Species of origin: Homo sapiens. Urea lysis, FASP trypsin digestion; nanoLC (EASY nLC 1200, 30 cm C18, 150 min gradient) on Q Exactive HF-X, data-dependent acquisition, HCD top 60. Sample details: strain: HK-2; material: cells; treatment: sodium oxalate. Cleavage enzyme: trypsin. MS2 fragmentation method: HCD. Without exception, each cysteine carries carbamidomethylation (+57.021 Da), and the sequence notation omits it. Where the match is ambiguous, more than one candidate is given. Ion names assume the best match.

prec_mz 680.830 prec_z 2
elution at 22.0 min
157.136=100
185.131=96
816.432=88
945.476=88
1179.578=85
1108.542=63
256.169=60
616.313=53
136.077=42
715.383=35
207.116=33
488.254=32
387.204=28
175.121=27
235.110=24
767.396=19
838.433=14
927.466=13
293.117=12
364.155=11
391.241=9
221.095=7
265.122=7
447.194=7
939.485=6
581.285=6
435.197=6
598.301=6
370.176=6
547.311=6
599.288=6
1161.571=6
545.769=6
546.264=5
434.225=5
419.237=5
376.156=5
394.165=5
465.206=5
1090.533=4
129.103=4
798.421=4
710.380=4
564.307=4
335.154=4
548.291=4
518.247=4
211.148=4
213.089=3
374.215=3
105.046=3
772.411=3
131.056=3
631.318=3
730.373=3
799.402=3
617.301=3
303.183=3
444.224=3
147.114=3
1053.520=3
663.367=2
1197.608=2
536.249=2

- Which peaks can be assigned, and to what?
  {"175.121": "y1", "335.154": "y2", "434.225": "y3", "547.311": "y4", "710.380": "y5", "767.396": "y6", "838.433": "y7", "939.485": "y8", "1053.520": "y9", "599.288": "y11^2", "221.095": "b2", "1179.578": "y11-H2O", "136.077": "immonium Y"}

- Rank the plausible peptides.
  YGSNTAGYIVCR
How sure: high

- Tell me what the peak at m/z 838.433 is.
  Identity of m/z 838.433: y7 - the last 7 residues (AGYIVCR), charge 1+.

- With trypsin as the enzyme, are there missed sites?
  Missed sites: 0.